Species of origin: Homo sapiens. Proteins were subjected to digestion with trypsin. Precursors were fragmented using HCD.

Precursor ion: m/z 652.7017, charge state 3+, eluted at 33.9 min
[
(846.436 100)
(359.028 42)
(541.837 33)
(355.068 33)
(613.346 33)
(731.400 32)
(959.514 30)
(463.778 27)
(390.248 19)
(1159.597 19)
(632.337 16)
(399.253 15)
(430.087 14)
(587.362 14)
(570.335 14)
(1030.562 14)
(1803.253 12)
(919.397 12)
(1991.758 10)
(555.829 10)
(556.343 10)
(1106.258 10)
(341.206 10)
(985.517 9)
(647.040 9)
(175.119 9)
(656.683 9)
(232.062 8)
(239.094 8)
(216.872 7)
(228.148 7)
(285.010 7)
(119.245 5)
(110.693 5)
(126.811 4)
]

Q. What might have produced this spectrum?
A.
1) VRLSNKVEAIDVEEAKR (99%)

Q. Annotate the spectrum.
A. {"175.12": "y1", "632.34": "y5", "731.40": "y6", "846.44": "y7", "959.51": "y8", "1030.56": "y9", "1159.60": "y10", "570.34": "b5", "399.25": "b7++", "463.78": "b8++", "555.83": "b10++", "613.35": "b11++", "341.21": "b6-NH3++", "390.25": "b7-H2O++"}

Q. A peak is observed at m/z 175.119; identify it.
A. That peak, m/z 175.119, is y1: the last residue (R), charge 1+.